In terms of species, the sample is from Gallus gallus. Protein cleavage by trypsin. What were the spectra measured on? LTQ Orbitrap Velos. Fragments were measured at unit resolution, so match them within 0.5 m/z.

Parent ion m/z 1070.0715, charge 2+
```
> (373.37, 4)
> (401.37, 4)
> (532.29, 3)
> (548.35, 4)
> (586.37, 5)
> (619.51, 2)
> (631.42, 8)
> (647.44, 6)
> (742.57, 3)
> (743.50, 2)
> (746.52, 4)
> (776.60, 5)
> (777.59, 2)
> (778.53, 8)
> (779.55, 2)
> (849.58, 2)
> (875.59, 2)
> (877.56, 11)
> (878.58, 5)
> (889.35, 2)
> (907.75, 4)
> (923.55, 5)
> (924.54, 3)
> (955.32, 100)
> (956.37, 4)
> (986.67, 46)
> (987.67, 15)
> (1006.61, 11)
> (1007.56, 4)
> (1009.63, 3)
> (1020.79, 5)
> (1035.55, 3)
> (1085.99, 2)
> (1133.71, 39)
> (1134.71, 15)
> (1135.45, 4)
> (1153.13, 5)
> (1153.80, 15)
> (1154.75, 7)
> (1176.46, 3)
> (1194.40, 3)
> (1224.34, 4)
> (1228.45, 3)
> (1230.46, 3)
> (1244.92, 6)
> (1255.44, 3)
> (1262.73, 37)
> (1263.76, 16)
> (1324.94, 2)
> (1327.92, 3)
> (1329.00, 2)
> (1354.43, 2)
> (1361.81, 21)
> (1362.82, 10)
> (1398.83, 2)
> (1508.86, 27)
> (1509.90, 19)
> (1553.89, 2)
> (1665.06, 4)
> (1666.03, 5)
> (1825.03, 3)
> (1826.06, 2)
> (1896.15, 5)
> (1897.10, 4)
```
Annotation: 586.37 is y6, 742.57 is y8 +GV, 986.67 is y10 +PF, 1133.71 is y11 +F, 1262.73 is y12 +E, 1361.81 is y13 +V, 1508.86 is y14 +F, 1665.06 is y16 +GV, 955.32 is y18^2 +PF, 1020.79 is y19^2 +M, 532.29 is b5, 631.42 is b6 +V, 778.53 is b7 +F, 877.56 is b8 +V, 1006.61 is b9 +E, 1153.80 is b10 +F, 1553.89 is b14, 1825.03 is b17 +TGL, 1896.15 is b18 +A, 849.58 is a8, 779.55 is b7 13C, 878.58 is b8 13C, 987.67 is y10 13C, 1007.56 is b9 13C, 1134.71 is y11 13C, 1154.75 is b10 13C, 1263.76 is y12 13C, 1362.82 is y13 13C, 1509.90 is y14 13C, 1826.06 is b17 13C, 1897.10 is b18 13C
Best candidate: VMPFGVFVEFPFGVTGLAPK (confident)
Modifications: none; Mass error: +0.5 ppm; Explained intensity: 80%; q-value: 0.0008; Source protein: Protein RRP5 homolog (PDCD11, A0A8V0ZNQ3); Precursor neutral mass: 2138.128 Da